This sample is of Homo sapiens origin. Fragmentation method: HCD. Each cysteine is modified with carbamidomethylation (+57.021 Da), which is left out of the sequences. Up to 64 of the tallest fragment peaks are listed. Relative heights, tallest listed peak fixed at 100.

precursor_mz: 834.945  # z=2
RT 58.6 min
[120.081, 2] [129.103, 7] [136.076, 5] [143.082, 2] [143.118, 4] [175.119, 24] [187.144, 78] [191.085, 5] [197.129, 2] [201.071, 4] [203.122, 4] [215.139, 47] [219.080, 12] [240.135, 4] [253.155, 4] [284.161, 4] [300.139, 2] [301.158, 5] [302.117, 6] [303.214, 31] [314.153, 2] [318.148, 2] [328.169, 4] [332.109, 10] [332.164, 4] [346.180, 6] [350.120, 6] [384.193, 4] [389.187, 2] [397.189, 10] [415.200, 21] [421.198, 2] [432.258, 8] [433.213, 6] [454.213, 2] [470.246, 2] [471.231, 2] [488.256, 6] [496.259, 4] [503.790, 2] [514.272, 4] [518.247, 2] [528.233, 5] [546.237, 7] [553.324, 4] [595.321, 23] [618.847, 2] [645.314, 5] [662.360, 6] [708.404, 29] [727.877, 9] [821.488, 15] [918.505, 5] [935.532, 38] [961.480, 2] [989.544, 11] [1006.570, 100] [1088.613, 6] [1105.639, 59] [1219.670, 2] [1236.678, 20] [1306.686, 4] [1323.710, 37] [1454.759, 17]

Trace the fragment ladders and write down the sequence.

Neutral precursor mass: 1667.875 Da, from m/z 834.945 at charge 2+.

y ladder from the C-terminus, baseline water + proton = 19.018:
y1 175.119: +156.101 = R
y2 303.214: +128.095 = K
y3 432.258: +129.044 = E
y4 595.321: +163.063 = Y
y5 708.404: +113.083 = L/I
y6 821.488: +113.084 = L/I
y7 935.532: +114.044 = N
y8 1006.570: +71.038 = A
y9 1105.639: +99.069 = V
y10 1236.678: +131.039 = M
y11 1323.710: +87.032 = S
y12 1454.759: +131.049 = M
What remains between the final y ion and the whole peptide (MH+)? 214.12 = a mass that would fit L/I + T

Starting from a proton (1.007), the b series reads from the N-terminus:
b2 215.139: +214.132 = a mass that would fit L/I + T
b3 346.180: +131.041 = M
b4 433.213: +87.033 = S
b ion 961.480: +528.267 = a stretch of undetermined residues

Result: [gap 214.132]MSMVANLLYEKR, incomplete where a mass is shown. L is written for L/I.

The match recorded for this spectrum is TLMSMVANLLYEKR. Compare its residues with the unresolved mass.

214.132 = TL (calculated 214.132)
Total: 1667.874 Da calculated, 1667.875 Da from the precursor.

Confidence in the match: 0.99
Fragment matches: Y immonium 136.08 | y1 175.12 | a2 187.14 | int. MS-CO 191.09 | b2-H2O 197.13 | int. MS-H2O 201.07 | b2 215.14 | int. MS 219.08 | int. SMV-H2O 300.14 | y2 303.21 | int. LMS-H2O 314.15 | int. SMV 318.15 | b3-H2O 328.17 | int. MSM-H2O 332.11 | int. LMS 332.16 | b3 346.18 | int. MSM 350.12 | int. SMVA 389.19 | b4-H2O 415.20 | y3 432.26 | b4 433.21 | y8^2+ 503.79 | b5-H2O 546.24 | y9^2+ 553.32 | y4 595.32 | y10^2+ 618.85 | b6-H2O 645.31 | y11^2+ 662.36 | y5 708.40 | y12^2+ 727.88 | y6 821.49 | y7-NH3 918.51 | y7 935.53 | b9 961.48 | y8-NH3 989.54 | y8 1006.57 | y9-NH3 1088.61 | y9 1105.64 | y10 1236.68 | y11-NH3 1306.69 | y11 1323.71 | y12 1454.76